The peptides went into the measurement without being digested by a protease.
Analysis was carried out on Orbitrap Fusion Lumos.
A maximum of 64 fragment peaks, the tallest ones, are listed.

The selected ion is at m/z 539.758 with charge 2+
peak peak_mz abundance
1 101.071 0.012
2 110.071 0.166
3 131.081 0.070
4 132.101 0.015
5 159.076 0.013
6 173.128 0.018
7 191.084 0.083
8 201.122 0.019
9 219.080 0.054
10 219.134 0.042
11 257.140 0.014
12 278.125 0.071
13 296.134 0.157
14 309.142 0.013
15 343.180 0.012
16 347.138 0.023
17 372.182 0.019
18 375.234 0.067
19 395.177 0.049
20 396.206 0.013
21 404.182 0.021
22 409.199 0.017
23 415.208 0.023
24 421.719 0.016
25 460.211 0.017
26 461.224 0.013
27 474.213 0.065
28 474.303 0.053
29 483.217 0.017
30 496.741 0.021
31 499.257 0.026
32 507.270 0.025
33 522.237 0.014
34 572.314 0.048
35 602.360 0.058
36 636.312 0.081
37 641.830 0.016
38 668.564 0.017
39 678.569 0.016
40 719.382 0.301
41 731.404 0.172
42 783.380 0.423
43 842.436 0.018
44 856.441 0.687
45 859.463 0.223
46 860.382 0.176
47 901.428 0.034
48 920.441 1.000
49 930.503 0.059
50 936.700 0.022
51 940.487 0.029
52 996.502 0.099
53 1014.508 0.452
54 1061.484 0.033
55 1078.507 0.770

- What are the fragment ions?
  y1 132.101
y2 219.134
y5 636.312
y6 783.380
y7 920.441
b2 159.076
b3 296.134
b7 860.382
b8^2 474.213
y2-18 201.122
y5-64 572.314
y6-64 719.382
y7-64 856.441
b3-18 278.125
a2 131.081
precursor 1078.507
imm. H 110.071

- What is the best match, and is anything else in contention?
  SAHFRNM[Oxidation]SL
How sure: confident, 99%

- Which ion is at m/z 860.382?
  The peak at m/z 860.382 is the ion b7, which here means the first 7 residues (SAHFRNM), charge 1+.